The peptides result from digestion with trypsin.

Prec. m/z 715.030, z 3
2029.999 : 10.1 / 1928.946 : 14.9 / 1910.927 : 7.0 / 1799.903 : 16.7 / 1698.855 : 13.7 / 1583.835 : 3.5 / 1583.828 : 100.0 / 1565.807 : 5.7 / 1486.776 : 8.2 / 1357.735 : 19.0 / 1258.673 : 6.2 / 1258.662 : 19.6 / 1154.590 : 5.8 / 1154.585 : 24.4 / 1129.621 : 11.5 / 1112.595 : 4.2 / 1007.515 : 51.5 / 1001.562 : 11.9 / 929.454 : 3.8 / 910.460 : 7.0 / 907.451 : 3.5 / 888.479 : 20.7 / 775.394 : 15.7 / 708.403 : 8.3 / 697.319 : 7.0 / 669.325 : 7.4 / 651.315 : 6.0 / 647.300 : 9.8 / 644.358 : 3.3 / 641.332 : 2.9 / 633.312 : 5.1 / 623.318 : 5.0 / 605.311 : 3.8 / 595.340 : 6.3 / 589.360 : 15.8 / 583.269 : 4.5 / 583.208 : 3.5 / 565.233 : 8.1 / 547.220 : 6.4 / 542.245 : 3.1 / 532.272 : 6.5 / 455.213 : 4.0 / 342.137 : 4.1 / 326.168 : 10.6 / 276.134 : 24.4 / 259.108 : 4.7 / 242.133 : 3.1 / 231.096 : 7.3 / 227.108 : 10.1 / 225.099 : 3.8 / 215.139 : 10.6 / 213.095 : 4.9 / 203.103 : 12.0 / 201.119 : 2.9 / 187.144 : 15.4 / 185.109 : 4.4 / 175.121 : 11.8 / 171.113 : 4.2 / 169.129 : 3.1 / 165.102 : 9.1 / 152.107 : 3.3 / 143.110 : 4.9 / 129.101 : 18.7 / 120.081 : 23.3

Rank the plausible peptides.
LTETDPEVEQIIKDEIDR
Match confidence: 99%
Other candidates: nothing close

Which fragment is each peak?
1583.828 y13, 888.479 y7, 1258.662 y10, 1357.735 y11, 1799.903 y15, 775.394 y6, 187.144 a2, 1928.946 y16, 1698.855 y14, 203.103 internal TE-CO, 1001.562 y8, 175.121 y1, 1129.621 y9, 215.139 b2, 326.168 b3-H2O, 2029.999 y17, 647.300 y5, 1486.776 y12, 231.096 internal TE, 1910.927 y16-H2O, 532.272 y4, 1565.807 y13-H2O, 583.269 internal PEVEQ, 1112.595 y9-NH3, 455.213 internal PEVE, 542.245 b5-H2O